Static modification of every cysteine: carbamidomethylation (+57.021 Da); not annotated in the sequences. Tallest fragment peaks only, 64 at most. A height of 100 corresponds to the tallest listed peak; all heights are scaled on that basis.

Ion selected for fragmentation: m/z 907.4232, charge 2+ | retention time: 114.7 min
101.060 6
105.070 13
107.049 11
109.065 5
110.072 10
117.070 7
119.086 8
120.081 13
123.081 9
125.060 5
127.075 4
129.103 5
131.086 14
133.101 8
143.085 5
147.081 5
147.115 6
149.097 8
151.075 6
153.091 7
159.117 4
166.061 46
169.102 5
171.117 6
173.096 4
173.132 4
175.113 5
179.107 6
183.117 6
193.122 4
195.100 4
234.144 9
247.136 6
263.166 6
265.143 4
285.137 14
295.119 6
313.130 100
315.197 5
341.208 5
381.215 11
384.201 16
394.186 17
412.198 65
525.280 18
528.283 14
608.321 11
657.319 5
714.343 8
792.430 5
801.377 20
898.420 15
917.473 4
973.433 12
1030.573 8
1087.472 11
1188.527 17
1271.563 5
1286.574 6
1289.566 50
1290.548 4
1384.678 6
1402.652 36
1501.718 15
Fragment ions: y1 147.115, y2 234.144, y3 381.215, y4 528.283, y5 657.319, y6 714.343, y7 801.377, y9 973.433, y10 1087.472, y11 1188.527, y12 1289.566, y13 1402.652, y14 1501.718, b1 166.061, b2 313.130, b3 412.198, b4 525.280, b12 1286.574, y1-H2O 129.103, y12-H2O 1271.563, b2-H2O 295.119, b3-H2O 394.186, b5-H2O 608.321, a2 285.137, a3 384.201, parent-H2O^2+ 898.420, imm(H) 110.072, imm(F) 120.081
Candidate: (fo)-HFVITTNGDSGEFFSK [90%]
Precursor mass error: -0.0 ppm
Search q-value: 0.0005
From protein: MIOREX complex component 9 (MRX9, Q07349)
Order not fixed by the main ion series: G8-D9

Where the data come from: The sample analysed here came from Saccharomyces cerevisiae. Sample conditions: material: mitochondria. The protein sample was treated with trypsin for digestion. What were the spectra measured on? Orbitrap Exploris 480.